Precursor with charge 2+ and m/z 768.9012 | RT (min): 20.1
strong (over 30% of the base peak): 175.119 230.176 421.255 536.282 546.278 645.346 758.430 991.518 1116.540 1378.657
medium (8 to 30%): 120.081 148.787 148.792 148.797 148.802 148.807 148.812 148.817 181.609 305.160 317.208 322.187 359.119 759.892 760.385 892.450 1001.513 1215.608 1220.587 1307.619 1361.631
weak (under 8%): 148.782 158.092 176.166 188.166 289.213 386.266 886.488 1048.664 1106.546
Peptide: [TMT6plex]-SNDVIQDDVFR (confidence 0.99)
Mods: a TMT 6/10/11-plex tag on the N-terminus; Chemical formula: C63[13C]4H106N17[15N]O23; Calculated mass: 1535.7783 Da; Mass error: +6.2 ppm; Share of listed intensity explained: 61%; Protein: D-lactate dehydrogenase (ldhA, P52643); Location: 272-282; Protein's organism: Escherichia coli; Order not shown by the fragments: none
What each peak is: 120.081 is immonium F; 158.092 is y1-NH3+; 175.119 is y1+; 305.160 is y2-NH3+; 317.208 is b1+; 322.187 is y2+; 359.119 is internal-QDD; 421.255 is y3+; 536.282 is y4+; 546.278 is b3+; 645.346 is b4+; 758.430 is b5+; 759.892 is parent-H2O++; 760.385 is parent-NH3++; 886.488 is b6+; 892.450 is y7+; 991.518 is y8+; 1001.513 is b7+; 1106.546 is y9+; 1116.540 is b8+; 1215.608 is b9+; 1220.587 is y10+

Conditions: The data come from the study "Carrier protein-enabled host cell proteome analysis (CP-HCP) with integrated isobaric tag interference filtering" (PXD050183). The sample derives from Escherichia coli. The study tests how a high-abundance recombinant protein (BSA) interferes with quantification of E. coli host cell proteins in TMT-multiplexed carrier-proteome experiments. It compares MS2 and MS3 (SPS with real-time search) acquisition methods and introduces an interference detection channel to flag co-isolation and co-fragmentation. Conditions of this sample: strain: DH5-alpha; material: cell lysate digest; medium: LB broth. Protease for the digest: trypsin. The instrument in this experiment was Orbitrap Fusion; ions were fragmented by HCD.